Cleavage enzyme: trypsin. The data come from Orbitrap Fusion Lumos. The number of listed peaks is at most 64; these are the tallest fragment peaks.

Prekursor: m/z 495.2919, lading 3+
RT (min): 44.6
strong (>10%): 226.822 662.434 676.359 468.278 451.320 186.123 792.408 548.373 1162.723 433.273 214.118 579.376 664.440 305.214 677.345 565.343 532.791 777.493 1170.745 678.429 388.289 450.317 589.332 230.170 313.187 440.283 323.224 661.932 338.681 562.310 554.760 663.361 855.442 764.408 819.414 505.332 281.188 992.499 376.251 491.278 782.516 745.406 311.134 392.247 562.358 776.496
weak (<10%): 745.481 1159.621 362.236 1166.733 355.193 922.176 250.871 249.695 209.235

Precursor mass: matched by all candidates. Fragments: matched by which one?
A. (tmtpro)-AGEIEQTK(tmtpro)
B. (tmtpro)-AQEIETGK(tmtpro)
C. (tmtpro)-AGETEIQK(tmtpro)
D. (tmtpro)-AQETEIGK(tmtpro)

Choice C ((tmtpro)-AGETEIQK(tmtpro)). The b and y ion matches total 4 for A, 2 for B, 7 for C and 2 for D.

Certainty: 99%
Marked peaks:
451.320: y1
792.408: b5
433.273: b2
579.376: y2
305.214: intact tag
562.310: b3
663.361: b4
764.408: a5
376.251: b1
562.358: y2-NH3